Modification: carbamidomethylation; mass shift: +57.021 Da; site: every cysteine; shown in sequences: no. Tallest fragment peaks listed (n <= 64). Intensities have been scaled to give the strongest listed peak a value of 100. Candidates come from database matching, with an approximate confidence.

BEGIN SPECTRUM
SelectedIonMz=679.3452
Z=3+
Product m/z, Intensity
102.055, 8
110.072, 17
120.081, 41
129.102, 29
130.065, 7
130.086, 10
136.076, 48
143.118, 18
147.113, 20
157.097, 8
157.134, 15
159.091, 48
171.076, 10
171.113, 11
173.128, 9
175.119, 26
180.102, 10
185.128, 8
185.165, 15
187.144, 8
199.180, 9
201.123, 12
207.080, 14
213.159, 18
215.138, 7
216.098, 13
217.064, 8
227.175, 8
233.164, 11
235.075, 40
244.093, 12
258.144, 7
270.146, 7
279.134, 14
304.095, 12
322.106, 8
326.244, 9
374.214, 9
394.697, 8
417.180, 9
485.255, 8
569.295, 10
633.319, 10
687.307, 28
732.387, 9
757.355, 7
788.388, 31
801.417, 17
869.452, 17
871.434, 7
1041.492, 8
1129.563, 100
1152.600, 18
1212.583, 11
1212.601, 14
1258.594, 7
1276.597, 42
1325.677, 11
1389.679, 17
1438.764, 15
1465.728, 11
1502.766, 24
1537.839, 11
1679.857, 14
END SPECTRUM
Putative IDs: {"M(+15.99)SSLVLIM(+15.99)PYHVESLER": "near certain, 99%"}
Modified residues: oxidation on M1 and oxidation on M8 | Share of listed intensity explained: 55% | From protein: Serpin H1 (serpinh1a, A8WFU6) | Taxon: Danio rerio
Interpreted peaks: immonium E 102.055; immonium H 110.072; immonium Y 136.076; b2-64 171.076; int SL-28 173.128; y1 175.119; int LV-28 185.165; int LI-28 199.180; int SL 201.123; a2 207.080; int LV 213.159; b2-18 217.064; int LI 227.175; b2 235.075; b3-18 304.095; b3 322.106; int LVL 326.244; b4-18 417.180; y5 633.319; y6 732.387; y13^2 801.417; y7 869.452; y9 1129.563; y10-64 1212.601; y10-18 1258.594; y10 1276.597; y11-64 1325.677; y11 1389.679; y12-64 1438.764; y12 1502.766; y13-64 1537.839

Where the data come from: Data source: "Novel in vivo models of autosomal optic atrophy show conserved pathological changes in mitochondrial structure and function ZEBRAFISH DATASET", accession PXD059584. The sample is from Danio rerio. Sample details: material: larval heads. Digestion enzyme: trypsin. Tandem mass spectra were obtained on Q Exactive. Charge deconvolution was applied to those fragments whose charge was readable.